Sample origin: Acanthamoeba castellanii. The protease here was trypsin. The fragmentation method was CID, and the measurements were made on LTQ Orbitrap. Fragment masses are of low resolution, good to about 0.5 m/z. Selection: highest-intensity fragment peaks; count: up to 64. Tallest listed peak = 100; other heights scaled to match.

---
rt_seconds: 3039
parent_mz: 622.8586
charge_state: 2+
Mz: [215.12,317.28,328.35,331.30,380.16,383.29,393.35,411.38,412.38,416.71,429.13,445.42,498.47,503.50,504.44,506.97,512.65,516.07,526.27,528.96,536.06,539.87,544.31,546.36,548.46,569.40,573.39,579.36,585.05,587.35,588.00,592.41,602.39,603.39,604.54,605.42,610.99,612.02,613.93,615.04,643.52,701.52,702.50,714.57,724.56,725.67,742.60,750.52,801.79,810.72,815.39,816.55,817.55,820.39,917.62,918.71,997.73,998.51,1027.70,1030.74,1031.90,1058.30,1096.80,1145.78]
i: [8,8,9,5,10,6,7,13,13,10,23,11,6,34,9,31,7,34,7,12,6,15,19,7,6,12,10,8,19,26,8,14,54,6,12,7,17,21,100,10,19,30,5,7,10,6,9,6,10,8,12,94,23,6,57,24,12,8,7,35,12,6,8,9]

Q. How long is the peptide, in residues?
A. Length: 12 residues.

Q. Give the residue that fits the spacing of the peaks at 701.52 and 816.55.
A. The match is aspartate (D): gap 115.03, residue mass 115.03.

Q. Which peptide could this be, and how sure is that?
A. VDLTDVVSVVAK, 99%

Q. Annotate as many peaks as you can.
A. 215.12: b2, 317.28: y3, 328.35: b3, 411.38: b4-H2O, 429.13: b4, 503.50: y5, 504.44: y5 iso1, 506.97: y10-H2O²⁺, 516.07: y10²⁺, 526.27: b5-H2O, 544.31: b5, 573.39: y11²⁺, 602.39: y6, 603.39: y6 iso1, 613.93: precursor-H2O²⁺, 643.52: b6, 701.52: y7, 702.50: y7 iso1, 724.56: b7-H2O, 725.67: b7-H2O iso1, 742.60: b7, 816.55: y8, 817.55: y8 iso1, 917.62: y9, 918.71: y9 iso1, 1027.70: b10, 1030.74: y10, 1031.90: y10 iso1, 1145.78: y11